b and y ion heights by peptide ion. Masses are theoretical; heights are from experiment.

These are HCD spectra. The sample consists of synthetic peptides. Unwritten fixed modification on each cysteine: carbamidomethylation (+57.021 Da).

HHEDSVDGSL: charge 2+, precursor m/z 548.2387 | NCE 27
132.102 78 y1+
219.134 75 y2+
275.125 21 b2+
391.182 19 y4+
410.665 54 b7++
439.175 88 b8++
482.691 63 b9++
606.227 33 b5+
705.295 63 b6+
820.322 83 b7+
877.344 100 b8+
964.375 69 b9+

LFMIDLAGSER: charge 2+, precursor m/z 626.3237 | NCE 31
175.119 11 y1+
261.160 100 b2+
304.162 2 y2+
391.194 4 y3+
392.200 22 b3+
448.215 31 y4+
505.284 1 b4+
519.252 38 y5+
620.311 4 b5+
632.336 45 y6+
747.363 94 y7+
860.447 66 y8+
861.454 15 b8+
991.488 89 y9+
1138.556 10 y10+

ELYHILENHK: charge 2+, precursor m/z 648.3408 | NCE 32
147.113 26 y1+
243.134 51 b2+
284.172 32 y2+
398.215 30 y3+
406.197 4 b3+
445.746 81 y7++
527.277 70 y8++
543.256 61 b4+
575.288 23 b9++
583.819 13 y9++
640.341 100 y5+
656.340 40 b5+
753.425 82 y6+
769.424 13 b6+
890.484 48 y7+
898.467 13 b7+
1012.510 17 b8+
1053.548 18 y8+
1149.569 7 b9+